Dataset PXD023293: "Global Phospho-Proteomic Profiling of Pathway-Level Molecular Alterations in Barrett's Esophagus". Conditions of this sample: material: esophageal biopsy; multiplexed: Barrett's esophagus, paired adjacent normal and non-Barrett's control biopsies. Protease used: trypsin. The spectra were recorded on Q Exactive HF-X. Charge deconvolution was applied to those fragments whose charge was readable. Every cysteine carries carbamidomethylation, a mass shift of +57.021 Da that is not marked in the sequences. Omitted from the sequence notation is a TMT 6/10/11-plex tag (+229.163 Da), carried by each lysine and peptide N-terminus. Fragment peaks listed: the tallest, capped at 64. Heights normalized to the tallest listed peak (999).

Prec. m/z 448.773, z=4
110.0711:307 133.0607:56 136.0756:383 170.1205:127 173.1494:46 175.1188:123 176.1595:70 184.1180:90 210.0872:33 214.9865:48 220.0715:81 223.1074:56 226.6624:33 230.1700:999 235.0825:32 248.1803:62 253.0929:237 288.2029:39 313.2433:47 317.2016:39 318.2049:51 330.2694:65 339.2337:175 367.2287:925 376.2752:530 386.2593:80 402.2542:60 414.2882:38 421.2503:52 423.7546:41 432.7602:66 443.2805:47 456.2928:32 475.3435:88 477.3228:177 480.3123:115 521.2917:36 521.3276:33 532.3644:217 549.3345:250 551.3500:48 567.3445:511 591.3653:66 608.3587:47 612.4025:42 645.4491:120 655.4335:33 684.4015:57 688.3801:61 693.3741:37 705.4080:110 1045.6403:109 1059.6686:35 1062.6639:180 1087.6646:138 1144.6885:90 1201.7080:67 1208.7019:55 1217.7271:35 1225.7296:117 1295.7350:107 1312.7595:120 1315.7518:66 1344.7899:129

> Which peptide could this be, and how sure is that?
HISYKGGNTK
Assignment confidence: very strong

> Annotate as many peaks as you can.
immonium H (110.0711) | immonium Y (136.0756) | b_1(2+) (184.1180) | whole tag (230.1700) | a_1 (339.2337) | b_1 (367.2287) | y_1 (376.2752) | y_2 (477.3228) | b_2 (480.3123) | internal-YK (521.3276) | b_3-18 (549.3345) | b_3 (567.3445) | y_3 (591.3653) | internal-SYK (608.3587) | y_5-17 (688.3801) | y_5 (705.4080) | y_6-17 (1045.6403) | a_5 (1059.6686) | y_6 (1062.6639) | b_5 (1087.6646) | b_6 (1144.6885) | b_7 (1201.7080) | y_7-17 (1208.7019) | y_7 (1225.7296) | y_8-17 (1295.7350) | y_8 (1312.7595) | b_8 (1315.7518)